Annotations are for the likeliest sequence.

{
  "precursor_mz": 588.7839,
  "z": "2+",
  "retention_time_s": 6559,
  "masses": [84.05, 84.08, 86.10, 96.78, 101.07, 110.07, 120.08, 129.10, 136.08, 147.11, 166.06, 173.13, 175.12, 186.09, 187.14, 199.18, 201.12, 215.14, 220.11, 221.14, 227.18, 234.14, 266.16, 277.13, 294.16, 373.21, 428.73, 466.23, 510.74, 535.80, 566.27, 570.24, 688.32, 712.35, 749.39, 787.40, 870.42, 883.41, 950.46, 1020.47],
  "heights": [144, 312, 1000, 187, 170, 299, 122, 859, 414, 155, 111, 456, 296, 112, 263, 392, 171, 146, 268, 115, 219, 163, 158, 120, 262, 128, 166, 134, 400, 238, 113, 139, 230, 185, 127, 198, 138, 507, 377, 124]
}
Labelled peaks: 84.05 is Imm-Q-NH3 | 84.08 is Imm-K-NH3 | 101.07 is Imm-Q | 110.07 is Imm-H | 120.08 is Imm-F | 129.10 is a1 | 147.11 is y1 | 234.14 is y2 | 266.16 is a2 | 294.16 is b2 | 510.74 is y8^2+ | 883.41 is y7 | 1020.47 is y8
Call: (+57.02)-VHGMFWQSK
Match confidence: 65%

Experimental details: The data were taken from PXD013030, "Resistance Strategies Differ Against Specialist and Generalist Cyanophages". The sample: organism: Synechococcus; treatment: cyanophage infection. Cleaved with trypsin. Precursors were fragmented using HCD; instrument: Q Exactive.